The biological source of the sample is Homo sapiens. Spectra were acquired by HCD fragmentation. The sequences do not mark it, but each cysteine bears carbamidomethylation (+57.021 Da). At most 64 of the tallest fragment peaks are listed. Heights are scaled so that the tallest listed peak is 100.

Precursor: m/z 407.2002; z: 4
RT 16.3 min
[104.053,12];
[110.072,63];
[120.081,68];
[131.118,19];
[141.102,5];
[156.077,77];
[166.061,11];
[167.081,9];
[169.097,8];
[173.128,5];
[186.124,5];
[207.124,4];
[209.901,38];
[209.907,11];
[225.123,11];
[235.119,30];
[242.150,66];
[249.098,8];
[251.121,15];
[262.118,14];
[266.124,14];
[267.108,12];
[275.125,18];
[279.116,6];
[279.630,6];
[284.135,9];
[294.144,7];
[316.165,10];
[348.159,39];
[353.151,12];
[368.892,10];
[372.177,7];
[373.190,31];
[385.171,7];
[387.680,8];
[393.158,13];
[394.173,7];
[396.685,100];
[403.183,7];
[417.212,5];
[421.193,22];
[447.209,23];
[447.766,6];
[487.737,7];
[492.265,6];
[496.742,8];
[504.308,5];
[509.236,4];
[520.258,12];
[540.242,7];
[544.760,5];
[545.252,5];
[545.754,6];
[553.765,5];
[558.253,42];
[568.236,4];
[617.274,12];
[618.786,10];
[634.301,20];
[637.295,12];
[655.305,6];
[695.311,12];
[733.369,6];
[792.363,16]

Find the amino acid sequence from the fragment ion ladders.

With a charge of 4+, the precursor at m/z 407.2002 amounts to 1624.772 Da as a neutral molecule.

y series, read from the C-terminus, beginning at water plus a proton (19.018):
y1 156.077: +137.059 = H
y2 284.135: +128.058 = Q
y3 421.193: +137.058 = H
y4 558.253: +137.060 = H
y5 695.311: +137.058 = H
y6 792.363: +97.052 = P
Between the last y ion and the whole peptide (MH+): 833.42 = unidentified residues

The b series is read from the N-terminus and starts from a proton (1.007):
b2 242.150: +241.143 = a mass that would fit L/I + Q
b3 373.190: +131.040 = M
b4 520.258: +147.068 = F
b5 634.301: +114.043 = N
b6 733.369: +99.068 = V

From b 733.369, y 792.363 and the neutral mass: 101.05 = T

These steps get as far as [241.143 Da]MFNVTPHHHQH, leaving the gaps open.

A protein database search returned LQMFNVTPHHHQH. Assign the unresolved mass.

241.143 Da is LQ, whose residues add up to 241.143.
The peptide's calculated mass is 1624.768 Da.

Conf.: secure
Annotation:
| m/z | ion |
|---|---|
| 396.685 | y6²⁺ |
| 156.077 | y1 |
| 120.081 | Imm-F |
| 242.150 | b2 |
| 110.072 | Imm-H |
| 558.253 | y4 |
| 348.159 | y5²⁺ |
| 373.190 | b3 |
| 235.119 | int. PH |
| 447.209 | y7²⁺ |
| 421.193 | y3 |
| 634.301 | b5 |
| 275.125 | int. HH |
| 792.363 | y6 |
| 251.121 | int. MF-CO |
| 266.124 | y2-H2O |
| 262.118 | int. FN |
| 393.158 | int. MFN |
| 267.108 | y2-NH3 |
| 617.274 | b5-NH3 |
| 104.053 | Imm-M |
| 637.295 | int. PHHHQ |
| 695.311 | y5 |
| 520.258 | b4 |
| 225.123 | b2-NH3 |
| 618.786 | y10-NH3²⁺ |
| 284.135 | y2 |
| 496.742 | y8²⁺ |
| 487.737 | y8-H2O²⁺ |
| 540.242 | y4-H2O |
| 403.183 | y3-H2O |
| 372.177 | int. PHH |
| 492.265 | a4 |
| 279.630 | y4²⁺ |
| 733.369 | b6 |
| 279.116 | int. MF |
| 545.754 | y9-NH3²⁺ iso1 |
| 545.252 | y9-NH3²⁺ |
| 553.765 | y9²⁺ |
| 544.760 | y9-H2O²⁺ |
| 207.124 | int. PH-CO |
| 509.236 | int. PHHH |